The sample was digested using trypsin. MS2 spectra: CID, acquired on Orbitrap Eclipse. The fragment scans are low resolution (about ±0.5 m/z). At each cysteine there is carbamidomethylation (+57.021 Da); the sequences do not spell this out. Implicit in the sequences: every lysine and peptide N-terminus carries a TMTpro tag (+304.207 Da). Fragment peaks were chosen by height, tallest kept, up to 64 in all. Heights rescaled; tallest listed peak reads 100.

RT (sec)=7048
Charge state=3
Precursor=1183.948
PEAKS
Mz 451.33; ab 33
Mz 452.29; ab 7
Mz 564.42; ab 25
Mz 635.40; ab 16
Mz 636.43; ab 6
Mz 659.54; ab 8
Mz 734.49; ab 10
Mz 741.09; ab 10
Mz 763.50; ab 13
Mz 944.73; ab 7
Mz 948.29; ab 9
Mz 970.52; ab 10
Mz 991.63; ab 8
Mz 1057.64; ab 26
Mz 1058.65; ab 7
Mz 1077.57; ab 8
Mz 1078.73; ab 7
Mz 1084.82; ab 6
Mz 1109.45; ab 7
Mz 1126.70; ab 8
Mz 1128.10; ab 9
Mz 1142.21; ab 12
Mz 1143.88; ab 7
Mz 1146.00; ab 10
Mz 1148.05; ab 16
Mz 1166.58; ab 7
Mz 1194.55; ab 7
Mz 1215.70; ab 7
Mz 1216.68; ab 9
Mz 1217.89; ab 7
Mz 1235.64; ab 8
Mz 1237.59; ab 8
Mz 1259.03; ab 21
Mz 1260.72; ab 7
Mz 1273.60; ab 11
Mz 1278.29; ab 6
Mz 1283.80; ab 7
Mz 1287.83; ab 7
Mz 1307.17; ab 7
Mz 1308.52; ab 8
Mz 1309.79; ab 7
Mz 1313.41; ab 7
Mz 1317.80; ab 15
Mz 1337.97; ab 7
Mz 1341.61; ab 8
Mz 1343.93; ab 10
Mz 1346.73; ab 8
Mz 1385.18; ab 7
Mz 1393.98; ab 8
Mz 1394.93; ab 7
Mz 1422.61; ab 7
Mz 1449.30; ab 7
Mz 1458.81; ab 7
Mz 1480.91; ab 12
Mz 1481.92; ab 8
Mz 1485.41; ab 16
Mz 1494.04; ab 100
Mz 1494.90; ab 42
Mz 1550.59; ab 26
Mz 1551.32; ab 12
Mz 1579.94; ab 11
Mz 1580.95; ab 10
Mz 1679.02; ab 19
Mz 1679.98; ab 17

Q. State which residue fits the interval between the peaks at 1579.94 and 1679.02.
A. They sit 99.08 apart, and that matches valine (V) (residue mass 99.07).

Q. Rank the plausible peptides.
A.
1. GPQM(+15.99)PLIFLYVVDTCMEDEDLQALK (99%)

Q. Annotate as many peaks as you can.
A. 1494.04 is b23++; 451.33 is y1; 1057.64 is b7; 1550.59 is b24++; 564.42 is y2; 1679.02 is b12; 1679.98 is b12 13C; 635.40 is y3; 1317.80 is b9; 763.50 is y4; 1480.91 is b10; 1579.94 is b11; 741.09 is b10++; 1580.95 is b11 13C; 734.49 is b4; 948.29 is b14++; 1346.73 is y9-H2O; 1481.92 is b10 13C; 1235.64 is y8; 991.63 is y6; 1449.30 is b22-H2O++; 1385.18 is b21-H2O++; 452.29 is y1 13C; 1215.70 is b18++; 1058.65 is b7 13C; 1084.82 is b16-H2O++; 636.43 is y3 13C

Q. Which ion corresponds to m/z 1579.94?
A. m/z 1579.94: b11, the first 11 residues (GPQMPLIFLYV), charge 1+.

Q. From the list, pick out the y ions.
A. y1, y2, y3, y4, y6 and y8.